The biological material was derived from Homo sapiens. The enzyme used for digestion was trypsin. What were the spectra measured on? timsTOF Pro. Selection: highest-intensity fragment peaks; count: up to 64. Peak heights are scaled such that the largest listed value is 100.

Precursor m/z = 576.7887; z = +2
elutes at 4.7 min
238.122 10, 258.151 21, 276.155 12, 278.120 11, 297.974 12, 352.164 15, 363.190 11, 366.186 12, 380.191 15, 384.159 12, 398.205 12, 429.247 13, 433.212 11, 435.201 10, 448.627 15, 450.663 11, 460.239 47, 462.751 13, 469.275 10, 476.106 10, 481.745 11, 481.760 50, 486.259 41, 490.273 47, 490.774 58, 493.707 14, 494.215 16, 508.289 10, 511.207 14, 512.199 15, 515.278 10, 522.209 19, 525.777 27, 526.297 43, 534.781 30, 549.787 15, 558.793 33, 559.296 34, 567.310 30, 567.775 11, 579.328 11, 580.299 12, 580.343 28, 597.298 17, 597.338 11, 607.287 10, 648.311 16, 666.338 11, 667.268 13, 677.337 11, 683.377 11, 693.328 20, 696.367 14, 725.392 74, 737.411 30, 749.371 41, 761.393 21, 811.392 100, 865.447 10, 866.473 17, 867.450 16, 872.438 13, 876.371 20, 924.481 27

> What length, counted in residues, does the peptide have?
11 residues long.

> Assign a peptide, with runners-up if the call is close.
GGNIDVHPSEK
Certainty: 0.99

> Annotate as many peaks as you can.
276.155: y2, 352.164: DVH internal, 363.190: y3, 460.239: y4, 567.775: precursor-H2O^2+, 597.298: y5, 693.328: b7, 696.367: y6, 811.392: y7, 924.481: y8

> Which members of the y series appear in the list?
y2, y3, y4, y5, y6, y7 and y8.

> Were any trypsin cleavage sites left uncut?
Missed cleavages: none.

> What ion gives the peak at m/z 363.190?
m/z 363.190 is y3: the last 3 residues (SEK), charge 1+.